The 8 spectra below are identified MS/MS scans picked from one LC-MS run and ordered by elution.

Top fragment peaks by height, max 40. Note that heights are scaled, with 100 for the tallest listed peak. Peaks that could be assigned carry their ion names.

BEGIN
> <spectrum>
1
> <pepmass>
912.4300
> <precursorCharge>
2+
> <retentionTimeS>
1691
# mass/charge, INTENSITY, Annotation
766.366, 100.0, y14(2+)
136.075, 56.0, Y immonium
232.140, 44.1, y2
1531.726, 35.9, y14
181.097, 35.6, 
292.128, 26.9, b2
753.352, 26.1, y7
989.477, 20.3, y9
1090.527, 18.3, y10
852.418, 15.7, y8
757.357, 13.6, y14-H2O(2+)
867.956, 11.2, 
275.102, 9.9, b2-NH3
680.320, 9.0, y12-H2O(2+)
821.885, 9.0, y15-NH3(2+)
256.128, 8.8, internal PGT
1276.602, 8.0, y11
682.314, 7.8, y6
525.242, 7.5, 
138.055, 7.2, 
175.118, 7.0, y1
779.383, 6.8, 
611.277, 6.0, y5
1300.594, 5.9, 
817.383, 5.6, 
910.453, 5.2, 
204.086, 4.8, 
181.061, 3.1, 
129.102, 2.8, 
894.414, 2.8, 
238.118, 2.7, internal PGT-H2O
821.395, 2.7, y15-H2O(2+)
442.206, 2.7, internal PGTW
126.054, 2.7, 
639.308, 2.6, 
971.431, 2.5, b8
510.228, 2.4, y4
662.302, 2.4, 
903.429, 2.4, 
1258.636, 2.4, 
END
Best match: YQPGTWTHVAATYDGR with an M+1 precursor [high, 90%]
Formula: C82H115N23O25

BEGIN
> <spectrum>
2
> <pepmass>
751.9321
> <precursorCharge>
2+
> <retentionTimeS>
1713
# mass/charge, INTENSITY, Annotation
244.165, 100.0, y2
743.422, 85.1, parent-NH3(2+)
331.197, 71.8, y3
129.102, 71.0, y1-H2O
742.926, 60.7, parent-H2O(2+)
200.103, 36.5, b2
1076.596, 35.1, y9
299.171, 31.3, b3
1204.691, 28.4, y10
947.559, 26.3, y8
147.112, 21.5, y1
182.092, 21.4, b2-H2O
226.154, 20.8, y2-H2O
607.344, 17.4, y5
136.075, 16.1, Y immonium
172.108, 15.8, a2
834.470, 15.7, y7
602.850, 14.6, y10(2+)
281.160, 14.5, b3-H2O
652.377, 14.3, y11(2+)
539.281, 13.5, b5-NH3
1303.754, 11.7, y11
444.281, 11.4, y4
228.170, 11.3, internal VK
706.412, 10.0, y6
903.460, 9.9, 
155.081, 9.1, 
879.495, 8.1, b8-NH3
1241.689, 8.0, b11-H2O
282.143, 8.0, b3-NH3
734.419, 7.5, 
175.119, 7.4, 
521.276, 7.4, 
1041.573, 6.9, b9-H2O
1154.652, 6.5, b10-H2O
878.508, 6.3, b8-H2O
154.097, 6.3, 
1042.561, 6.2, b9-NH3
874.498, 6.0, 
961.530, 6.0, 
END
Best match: QAVKELQVYISPK [very high, 99%]
Formula: C69H115N17O20

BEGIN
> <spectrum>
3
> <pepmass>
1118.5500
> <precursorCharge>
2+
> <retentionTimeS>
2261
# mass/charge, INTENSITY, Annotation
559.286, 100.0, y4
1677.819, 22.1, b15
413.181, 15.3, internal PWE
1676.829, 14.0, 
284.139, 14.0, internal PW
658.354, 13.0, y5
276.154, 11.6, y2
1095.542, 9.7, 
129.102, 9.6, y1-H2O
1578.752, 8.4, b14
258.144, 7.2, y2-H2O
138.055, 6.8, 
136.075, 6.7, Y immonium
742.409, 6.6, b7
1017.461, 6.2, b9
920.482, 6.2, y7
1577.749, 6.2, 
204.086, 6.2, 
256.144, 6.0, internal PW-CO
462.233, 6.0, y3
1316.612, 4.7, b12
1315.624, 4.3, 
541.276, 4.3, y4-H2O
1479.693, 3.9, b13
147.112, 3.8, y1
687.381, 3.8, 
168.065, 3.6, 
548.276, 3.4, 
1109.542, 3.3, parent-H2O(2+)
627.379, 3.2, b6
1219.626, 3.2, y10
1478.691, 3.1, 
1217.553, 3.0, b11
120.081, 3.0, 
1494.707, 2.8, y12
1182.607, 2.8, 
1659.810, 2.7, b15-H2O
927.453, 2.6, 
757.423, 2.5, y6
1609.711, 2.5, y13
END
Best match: KLGQSLDC[Carbamidomethyl]N[Deamidated]AEVYVVPWEK [very high, 99%]
Formula: C100H154N24O32S

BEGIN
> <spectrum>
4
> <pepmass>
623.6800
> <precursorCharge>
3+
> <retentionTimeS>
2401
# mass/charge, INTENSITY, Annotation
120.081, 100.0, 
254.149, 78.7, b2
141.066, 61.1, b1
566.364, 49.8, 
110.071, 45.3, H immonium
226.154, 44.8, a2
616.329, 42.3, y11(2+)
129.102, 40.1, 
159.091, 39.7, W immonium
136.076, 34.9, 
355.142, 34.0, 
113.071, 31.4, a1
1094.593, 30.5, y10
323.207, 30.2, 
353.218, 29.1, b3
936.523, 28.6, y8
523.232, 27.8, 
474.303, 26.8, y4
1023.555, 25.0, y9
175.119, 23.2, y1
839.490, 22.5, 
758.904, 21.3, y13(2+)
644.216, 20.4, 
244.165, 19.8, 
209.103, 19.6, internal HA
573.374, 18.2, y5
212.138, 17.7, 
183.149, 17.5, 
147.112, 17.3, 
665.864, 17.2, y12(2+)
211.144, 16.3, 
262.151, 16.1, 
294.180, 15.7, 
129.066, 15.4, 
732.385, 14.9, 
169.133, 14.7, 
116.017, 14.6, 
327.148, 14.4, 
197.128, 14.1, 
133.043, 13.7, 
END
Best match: [Carbamyl]-PLVWVHASPEHVVVTR [high, 90%]
Formula: C86H133N25O22

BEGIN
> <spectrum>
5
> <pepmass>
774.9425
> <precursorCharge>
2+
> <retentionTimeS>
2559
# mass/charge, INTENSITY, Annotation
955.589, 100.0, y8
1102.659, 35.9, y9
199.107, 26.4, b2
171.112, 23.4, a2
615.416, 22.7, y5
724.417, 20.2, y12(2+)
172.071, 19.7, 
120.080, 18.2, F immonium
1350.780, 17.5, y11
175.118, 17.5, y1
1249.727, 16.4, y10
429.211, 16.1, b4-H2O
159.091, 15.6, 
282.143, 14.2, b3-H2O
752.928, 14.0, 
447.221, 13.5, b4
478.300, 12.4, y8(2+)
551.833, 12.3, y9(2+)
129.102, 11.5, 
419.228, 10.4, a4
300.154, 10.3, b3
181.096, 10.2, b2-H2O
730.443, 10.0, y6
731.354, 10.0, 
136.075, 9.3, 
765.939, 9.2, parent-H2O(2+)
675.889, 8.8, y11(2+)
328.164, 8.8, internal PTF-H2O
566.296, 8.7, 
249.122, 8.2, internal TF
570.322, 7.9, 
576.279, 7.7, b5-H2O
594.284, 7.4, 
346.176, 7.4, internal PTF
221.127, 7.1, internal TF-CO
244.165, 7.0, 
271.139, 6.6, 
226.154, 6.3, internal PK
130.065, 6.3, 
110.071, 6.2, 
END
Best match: TPTFFPKDILTLR [very high, 99%]
Formula: C74H117N17O19

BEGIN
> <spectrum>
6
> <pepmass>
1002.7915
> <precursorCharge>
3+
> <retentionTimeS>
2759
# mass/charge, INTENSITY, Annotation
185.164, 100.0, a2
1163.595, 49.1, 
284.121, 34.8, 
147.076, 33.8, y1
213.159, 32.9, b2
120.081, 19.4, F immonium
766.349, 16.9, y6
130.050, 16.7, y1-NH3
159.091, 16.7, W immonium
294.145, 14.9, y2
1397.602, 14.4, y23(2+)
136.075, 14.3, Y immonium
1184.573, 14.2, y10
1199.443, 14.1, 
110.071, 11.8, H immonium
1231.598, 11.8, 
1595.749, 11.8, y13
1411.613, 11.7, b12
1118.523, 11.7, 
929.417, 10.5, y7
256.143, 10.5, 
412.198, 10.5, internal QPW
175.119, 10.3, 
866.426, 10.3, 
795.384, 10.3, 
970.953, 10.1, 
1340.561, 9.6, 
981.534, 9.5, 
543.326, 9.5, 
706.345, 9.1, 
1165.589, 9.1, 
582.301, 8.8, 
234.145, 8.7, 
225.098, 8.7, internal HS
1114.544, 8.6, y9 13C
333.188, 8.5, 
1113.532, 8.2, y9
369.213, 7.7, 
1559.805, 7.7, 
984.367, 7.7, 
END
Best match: IVGGWEC[Carbamidomethyl]EQHSQPWQAALYHFSTFQ [high, 90%]
Formula: C138H188N36O39S

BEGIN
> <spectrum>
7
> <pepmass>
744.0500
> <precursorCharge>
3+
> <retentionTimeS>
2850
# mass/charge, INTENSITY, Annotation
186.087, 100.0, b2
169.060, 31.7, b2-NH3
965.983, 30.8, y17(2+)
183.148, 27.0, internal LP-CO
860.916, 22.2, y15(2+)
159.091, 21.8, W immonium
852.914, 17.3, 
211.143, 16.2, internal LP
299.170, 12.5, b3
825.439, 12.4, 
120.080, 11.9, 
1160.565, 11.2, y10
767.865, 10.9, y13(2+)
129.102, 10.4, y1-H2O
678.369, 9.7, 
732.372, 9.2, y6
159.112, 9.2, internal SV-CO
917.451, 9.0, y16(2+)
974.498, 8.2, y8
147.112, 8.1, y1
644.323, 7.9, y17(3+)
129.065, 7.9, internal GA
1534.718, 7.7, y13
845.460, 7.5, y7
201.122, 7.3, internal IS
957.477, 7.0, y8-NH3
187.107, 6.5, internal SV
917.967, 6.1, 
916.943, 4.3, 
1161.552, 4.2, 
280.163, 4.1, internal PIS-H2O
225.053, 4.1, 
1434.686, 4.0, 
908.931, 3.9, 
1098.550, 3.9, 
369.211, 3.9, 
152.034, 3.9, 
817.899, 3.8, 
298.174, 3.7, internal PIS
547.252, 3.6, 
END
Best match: GQLPISVTC[Carbamidomethyl]IADEIGARWDK with an M+1 precursor [high, 90%]
Formula: C97H157N27O31S

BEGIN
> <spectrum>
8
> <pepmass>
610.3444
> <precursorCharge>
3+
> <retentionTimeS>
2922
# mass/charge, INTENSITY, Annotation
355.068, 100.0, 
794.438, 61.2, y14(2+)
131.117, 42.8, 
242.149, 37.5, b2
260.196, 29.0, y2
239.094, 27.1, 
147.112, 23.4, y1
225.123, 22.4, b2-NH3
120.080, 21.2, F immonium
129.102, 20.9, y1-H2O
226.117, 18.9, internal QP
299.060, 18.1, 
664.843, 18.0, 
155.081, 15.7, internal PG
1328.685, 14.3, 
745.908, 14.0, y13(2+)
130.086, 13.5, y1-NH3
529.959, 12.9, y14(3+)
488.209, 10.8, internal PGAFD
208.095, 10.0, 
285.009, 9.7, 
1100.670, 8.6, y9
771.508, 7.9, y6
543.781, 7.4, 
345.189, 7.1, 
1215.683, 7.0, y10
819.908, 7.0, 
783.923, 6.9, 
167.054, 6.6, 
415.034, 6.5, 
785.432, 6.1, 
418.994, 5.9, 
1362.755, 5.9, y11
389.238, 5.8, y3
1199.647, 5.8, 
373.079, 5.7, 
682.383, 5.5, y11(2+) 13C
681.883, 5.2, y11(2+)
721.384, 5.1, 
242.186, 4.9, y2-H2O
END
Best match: IQPGAFDTLDRLLELK [very high, 99%]
Formula: C83H137N21O25

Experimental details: Biological source: Homo sapiens. The data were collected using HCD fragmentation.